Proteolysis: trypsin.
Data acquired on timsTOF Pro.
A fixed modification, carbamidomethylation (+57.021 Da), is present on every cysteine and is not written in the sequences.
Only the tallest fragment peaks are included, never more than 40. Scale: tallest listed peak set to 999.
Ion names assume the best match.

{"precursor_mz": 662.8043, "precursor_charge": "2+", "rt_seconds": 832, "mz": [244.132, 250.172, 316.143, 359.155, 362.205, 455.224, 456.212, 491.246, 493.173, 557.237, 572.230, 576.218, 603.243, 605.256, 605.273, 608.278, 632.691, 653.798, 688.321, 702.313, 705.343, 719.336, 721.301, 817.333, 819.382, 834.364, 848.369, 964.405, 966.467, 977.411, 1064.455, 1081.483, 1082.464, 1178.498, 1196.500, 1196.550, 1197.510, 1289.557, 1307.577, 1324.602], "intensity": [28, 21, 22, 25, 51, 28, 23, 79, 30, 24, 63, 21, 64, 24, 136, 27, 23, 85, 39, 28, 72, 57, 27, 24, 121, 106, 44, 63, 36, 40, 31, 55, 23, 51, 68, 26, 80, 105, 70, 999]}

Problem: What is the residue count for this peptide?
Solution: The peptide has 11 residues.

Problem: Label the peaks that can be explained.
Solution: 362.205 y(3) +NTK, 491.246 y(4) +E, 705.343 y(6) +VD, 819.382 y(7) +N, 966.467 y(8) +F, 1081.483 y(9) +D, 1196.500 y(10) +D, 244.132 b(2) +KD, 359.155 b(3) +D, 719.336 b(6) +FNV, 834.364 b(7) +D, 1178.498 b(10) +ENT, 688.321 y(6)-NH3, 1064.455 y(9)-NH3, 603.243 b(5)-NH3, 702.313 b(6)-NH3, 817.333 b(7)-NH3, 653.798 prec-H2O^2+, 1324.602 prec, 1197.510 y(10) isotope

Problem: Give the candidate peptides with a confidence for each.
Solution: KDDFNVDENTK
Confidence: firm
Could also be: none